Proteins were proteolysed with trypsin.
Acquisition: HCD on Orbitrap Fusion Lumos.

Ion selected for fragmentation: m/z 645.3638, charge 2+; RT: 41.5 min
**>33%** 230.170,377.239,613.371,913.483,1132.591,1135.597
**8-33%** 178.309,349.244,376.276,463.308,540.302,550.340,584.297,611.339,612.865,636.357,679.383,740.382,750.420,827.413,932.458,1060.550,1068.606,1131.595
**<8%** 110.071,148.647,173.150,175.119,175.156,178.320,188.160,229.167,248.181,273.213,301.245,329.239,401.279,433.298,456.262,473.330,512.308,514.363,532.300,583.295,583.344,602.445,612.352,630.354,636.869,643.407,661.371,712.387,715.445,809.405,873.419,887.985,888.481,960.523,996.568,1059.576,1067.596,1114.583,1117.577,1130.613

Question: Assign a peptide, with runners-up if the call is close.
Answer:
  [TMT6plex]-FYAESSK[TMT6plex] (99%)

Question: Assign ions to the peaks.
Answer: y1 +K[TMT6plex] (376.276), y2 +S (463.308), y3 +S (550.340), y4 +E (679.383), y5 +A (750.420), y6 +Y (913.483), b1 +[TMT6plex]-F (377.239), b2 +Y (540.302), b3 +A (611.339), b4 +E (740.382), b5 +S (827.413), y4-H2O (661.371), b5-H2O (809.405), a1 (349.244), a2 (512.308), a3 (583.344), a4 (712.387), prec-H2O++ (636.357), whole tag (230.170)

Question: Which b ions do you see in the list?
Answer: b1, b2, b3, b4 and b5.